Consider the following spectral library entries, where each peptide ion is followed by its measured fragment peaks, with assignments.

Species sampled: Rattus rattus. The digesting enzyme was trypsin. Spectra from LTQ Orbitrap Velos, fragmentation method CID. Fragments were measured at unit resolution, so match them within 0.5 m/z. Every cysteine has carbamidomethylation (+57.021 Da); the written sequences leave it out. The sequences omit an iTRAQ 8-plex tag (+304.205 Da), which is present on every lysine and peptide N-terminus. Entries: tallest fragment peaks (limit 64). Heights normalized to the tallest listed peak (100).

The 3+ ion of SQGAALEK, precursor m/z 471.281
-----
141.17 -> I=4
143.13 -> I=5
145.17 -> I=5
147.19 -> I=3
201.21 -> I=15
203.21 -> I=7
205.21 -> I=3
219.23 -> I=11
221.25 -> I=6
243.21 -> I=5
281.87 -> I=4
289.34 -> I=3
290.71 -> I=5
304.30 -> I=3
305.33 -> I=11
315.60 -> I=3
324.73 -> I=8 [b4²⁺]
347.23 -> I=14 [y3²⁺]
351.41 -> I=4
360.38 -> I=41 [b5²⁺]
374.18 -> I=7
376.38 -> I=3
382.77 -> I=6 [y4²⁺]
392.36 -> I=3 [b1]
415.27 -> I=5
416.90 -> I=54 [b6²⁺]
418.39 -> I=14 [y5²⁺]
434.36 -> I=3 [y1-NH3]
438.50 -> I=4
442.33 -> I=4
451.42 -> I=3 [y1]
481.28 -> I=19 [b7²⁺]
481.89 -> I=8
489.49 -> I=4
490.30 -> I=4
520.40 -> I=3 [b2]
522.28 -> I=14
523.37 -> I=3
528.36 -> I=5
554.41 -> I=13
562.37 -> I=12 [y2-H2O]
563.34 -> I=4
577.38 -> I=6 [b3]
579.43 -> I=6
580.37 -> I=100 [y2]
581.33 -> I=13 [y2 isotope]
596.18 -> I=5
597.25 -> I=12
597.95 -> I=5
635.47 -> I=23
636.48 -> I=9
637.50 -> I=3
648.40 -> I=20 [b4]
649.49 -> I=3 [b4 isotope]
657.39 -> I=5
692.49 -> I=3
693.51 -> I=15 [y3]
718.49 -> I=4
719.46 -> I=67 [b5]
720.46 -> I=12 [b5 isotope]
721.46 -> I=4
764.61 -> I=6 [y4]
832.56 -> I=10 [b6]
833.64 -> I=3 [b6 isotope]
-----
ID confidence: 0.99

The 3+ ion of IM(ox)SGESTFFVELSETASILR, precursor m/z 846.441
-----
288.28 -> I=15 [y2]
376.33 -> I=5
401.36 -> I=11 [y3]
418.55 -> I=8 [b1]
451.69 -> I=8
488.36 -> I=49 [y4]
489.34 -> I=11 [y4 isotope]
551.32 -> I=6
559.41 -> I=21 [y5]
560.33 -> I=6 [y5 isotope]
565.34 -> I=7 [b2]
578.64 -> I=13
587.27 -> I=7
642.50 -> I=6 [y6-H2O]
647.00 -> I=5
660.60 -> I=46 [y6]
661.43 -> I=13 [y6 isotope]
710.74 -> I=36 [b10²⁺]
714.38 -> I=5
731.67 -> I=5
771.54 -> I=20 [y7-H2O]
772.71 -> I=9 [y7-H2O isotope]
773.73 -> I=6
775.07 -> I=39 [b11²⁺]
789.62 -> I=29 [y7]
790.61 -> I=7 [y7 isotope]
819.82 -> I=8
858.57 -> I=21 [y8-H2O]
859.78 -> I=5
866.49 -> I=8
875.28 -> I=28 [b13²⁺]
876.60 -> I=29 [y8]
877.74 -> I=8 [y8 isotope]
925.62 -> I=5 [b6]
930.85 -> I=23
971.66 -> I=10 [y9-H2O]
972.68 -> I=5
981.33 -> I=22 [b15-H2O²⁺]
989.88 -> I=22 [b15²⁺ or y9]
990.67 -> I=14
1007.95 -> I=5
1016.78 -> I=100 [b16-H2O²⁺]
1017.69 -> I=5
1025.32 -> I=10
1026.35 -> I=17
1052.71 -> I=10
1060.36 -> I=26 [b17-H2O²⁺ or y19²⁺]
1069.47 -> I=20 [b17²⁺]
1085.85 -> I=7
1100.73 -> I=8
1101.68 -> I=6
1109.46 -> I=11
1116.88 -> I=61 [b18-H2O²⁺]
1118.76 -> I=10 [y10]
1126.30 -> I=7
1173.50 -> I=31 [b8]
1174.57 -> I=10 [b8 isotope]
1182.04 -> I=10 [b19²⁺]
1182.69 -> I=32
1217.81 -> I=7 [y11]
1228.74 -> I=17
1320.71 -> I=10 [b9]
1419.75 -> I=12 [b10]
1548.76 -> I=8 [b11]
-----
ID confidence: 0.99

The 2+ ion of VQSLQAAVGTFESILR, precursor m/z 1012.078
-----
404.28 -> I=58 [b1]
488.47 -> I=40 [y4]
532.34 -> I=49 [b2]
601.35 -> I=15 [b3-H2O]
602.21 -> I=14
618.69 -> I=12
619.39 -> I=20 [b3]
704.57 -> I=21 [a4]
713.39 -> I=15
714.50 -> I=26 [b4-H2O]
732.49 -> I=36 [b4]
764.56 -> I=18 [y6]
859.50 -> I=15
860.77 -> I=100
861.71 -> I=27
865.54 -> I=17 [y7]
903.66 -> I=20 [a6]
904.77 -> I=14
922.69 -> I=88 [y8]
923.54 -> I=56 [y8 isotope]
924.62 -> I=14
931.60 -> I=74 [b6]
932.73 -> I=15 [b6 isotope]
966.66 -> I=12
976.43 -> I=14
977.41 -> I=14
1021.60 -> I=71 [y9]
1022.62 -> I=21 [y9 isotope]
1092.71 -> I=57 [y10]
1093.87 -> I=37 [y10 isotope]
1094.71 -> I=20
1101.72 -> I=63 [b8]
1102.58 -> I=19 [b8 isotope]
1121.48 -> I=15
1153.05 -> I=15
1158.72 -> I=18 [b9]
1163.77 -> I=81 [y11]
1164.67 -> I=39 [y11 isotope]
1211.57 -> I=17
1229.50 -> I=13
1230.23 -> I=14
1274.81 -> I=29
1275.80 -> I=12
1277.54 -> I=15
1291.73 -> I=59 [y12]
1292.76 -> I=34 [y12 isotope]
1293.79 -> I=16
1364.96 -> I=16
1404.87 -> I=29 [y13]
1405.80 -> I=22 [y13 isotope]
1406.90 -> I=17
1491.82 -> I=35 [y14]
1492.83 -> I=62
1601.84 -> I=13 [y15-H2O]
1602.92 -> I=28 [y15-NH3]
1603.85 -> I=23 [y15-NH3 isotope]
1619.76 -> I=76 [y15]
1620.79 -> I=58 [y15 isotope]
1621.82 -> I=42
1718.99 -> I=85 [b14-NH3]
1719.93 -> I=56 [b14-NH3 isotope]
1720.89 -> I=32
1804.94 -> I=18
1879.10 -> I=20
-----
ID confidence: 0.99

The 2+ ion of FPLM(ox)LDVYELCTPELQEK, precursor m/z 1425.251
-----
424.45 -> I=12 [a1]
445.18 -> I=11
452.38 -> I=43 [b1]
453.51 -> I=13 [b1 isotope]
471.23 -> I=7
491.20 -> I=10
522.35 -> I=18
569.19 -> I=14
579.92 -> I=7
580.54 -> I=36 [y2]
634.55 -> I=8 [a3]
662.64 -> I=27 [b3]
681.42 -> I=6
690.48 -> I=15 [y3-H2O]
705.42 -> I=7
749.36 -> I=8
755.48 -> I=10
771.57 -> I=6
794.75 -> I=12
809.72 -> I=8 [b4]
821.67 -> I=8 [y4]
825.46 -> I=10
845.58 -> I=23
901.62 -> I=12
910.43 -> I=7
950.69 -> I=11 [y5]
973.66 -> I=18
1004.67 -> I=13
1019.68 -> I=6 [b6-H2O]
1047.86 -> I=48 [y6]
1109.71 -> I=37
1183.63 -> I=17
1195.76 -> I=11
1199.74 -> I=8 [y17²⁺]
1243.69 -> I=19
1290.72 -> I=26 [y8-H2O]
1292.44 -> I=21
1299.77 -> I=9 [b8]
1308.81 -> I=15 [y8]
1309.88 -> I=14 [y8 isotope]
1331.57 -> I=14
1368.90 -> I=10
1423.10 -> I=7
1496.82 -> I=8
1506.91 -> I=9
1542.08 -> I=15 [b10]
1551.98 -> I=16
1590.88 -> I=6
1611.93 -> I=11
1638.62 -> I=7
1672.05 -> I=7
1673.90 -> I=8
1696.19 -> I=11
1702.99 -> I=32
1711.18 -> I=30
1714.10 -> I=100 [y11]
1714.99 -> I=9 [y11 isotope]
1721.70 -> I=14
1802.95 -> I=8 [b12]
1812.95 -> I=40 [y12]
1814.11 -> I=39 [y12 isotope]
1912.12 -> I=9
1928.58 -> I=20
1948.12 -> I=13
-----
ID confidence: 0.99

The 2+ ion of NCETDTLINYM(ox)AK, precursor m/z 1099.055
-----
419.39 -> I=5 [b1]
451.38 -> I=6 [y1]
522.45 -> I=4 [y2]
605.48 -> I=4
708.36 -> I=5 [b3]
768.58 -> I=3
832.59 -> I=2 [y4]
882.63 -> I=7
883.63 -> I=2
907.54 -> I=2 [b5-NH3]
924.51 -> I=23 [b5]
925.50 -> I=7 [b5 isotope]
946.60 -> I=7 [y5]
947.58 -> I=3 [y5 isotope]
981.62 -> I=3
995.75 -> I=4
1007.48 -> I=4 [b6-H2O]
1025.56 -> I=7 [b6]
1026.60 -> I=2 [b6 isotope]
1058.62 -> I=13
1059.71 -> I=4
1060.66 -> I=2
1067.32 -> I=100
1068.24 -> I=2
1120.51 -> I=5 [b7-H2O]
1121.63 -> I=3
1138.59 -> I=10 [b7]
1139.57 -> I=4 [b7 isotope]
1172.77 -> I=2 [y7]
1209.77 -> I=7
1210.78 -> I=4
1234.64 -> I=2 [b8-NH3]
1251.64 -> I=18 [b8]
1252.62 -> I=6 [b8 isotope]
1273.75 -> I=11 [y8]
1274.77 -> I=4 [y8 isotope]
1365.70 -> I=8 [b9]
1366.69 -> I=5 [b9 isotope]
1489.90 -> I=3 [y10]
1528.74 -> I=7 [b10]
1529.74 -> I=4 [b10 isotope]
1611.75 -> I=3
1612.70 -> I=2
1675.80 -> I=3 [b11]
1682.79 -> I=3
1683.88 -> I=3
1699.86 -> I=2
1746.82 -> I=5 [b12]
1747.83 -> I=2 [b12 isotope]
1763.92 -> I=2
1778.81 -> I=2 [y12]
1812.24 -> I=2
1828.91 -> I=13
1829.95 -> I=9
1875.55 -> I=3
1892.03 -> I=2
1892.76 -> I=12
1893.41 -> I=4
1894.02 -> I=8
1914.94 -> I=3
1915.89 -> I=3
1977.57 -> I=3
1978.55 -> I=4
1979.63 -> I=3
-----
ID confidence: 0.99